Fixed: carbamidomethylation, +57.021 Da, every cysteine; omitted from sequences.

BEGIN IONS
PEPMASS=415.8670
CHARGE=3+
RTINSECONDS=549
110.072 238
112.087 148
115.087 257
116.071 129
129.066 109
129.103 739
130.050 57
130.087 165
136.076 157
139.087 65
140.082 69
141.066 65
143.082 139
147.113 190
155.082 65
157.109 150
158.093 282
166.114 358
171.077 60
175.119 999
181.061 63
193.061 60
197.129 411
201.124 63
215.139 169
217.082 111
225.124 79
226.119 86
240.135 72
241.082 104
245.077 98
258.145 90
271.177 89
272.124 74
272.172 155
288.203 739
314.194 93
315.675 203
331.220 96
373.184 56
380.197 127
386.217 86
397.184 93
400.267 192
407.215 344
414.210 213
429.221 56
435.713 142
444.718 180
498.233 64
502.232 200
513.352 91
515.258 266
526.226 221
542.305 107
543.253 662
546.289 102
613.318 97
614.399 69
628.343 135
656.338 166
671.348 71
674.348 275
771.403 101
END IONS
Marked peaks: y1 (175.119); y2++ (166.114); y1-NH3 (158.093); y5++ (315.675); y8++ (502.232); y7++ (444.718); a2 (215.139); y1-H2O (157.109); imm. R-NH3 (112.087); y7-H2O++ (435.713); y6++ (380.197); y5-NH3 (613.318); y2 (331.220); y2-NH3 (314.194); b2-H2O (225.124)
Rank 1: ELDEEGNQRR, 0.99
PTMs: none | Molecular formula: C48H80N18O21 | Theoretical neutral mass: 1244.5745 Da | Backbone bonds with an ion: 6 of 9 | From protein: Rho-associated protein kinase 1 (Rock1, P70335) | Position in protein: 466-475 | Residues whose order the peaks leave open: E1-L2, G6-Q8

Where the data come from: Sample species: Mus musculus. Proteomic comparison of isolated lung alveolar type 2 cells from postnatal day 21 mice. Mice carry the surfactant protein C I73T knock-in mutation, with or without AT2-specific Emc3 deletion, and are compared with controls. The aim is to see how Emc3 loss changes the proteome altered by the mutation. Experimental condition: strain: C57BL/6J; material: isolated lung alveolar type 2 cells; genotype: Sftpc I73T knock-in (I73T/CreERT). The digestion used trypsin. Instrument and fragmentation method: Q Exactive HF, HCD.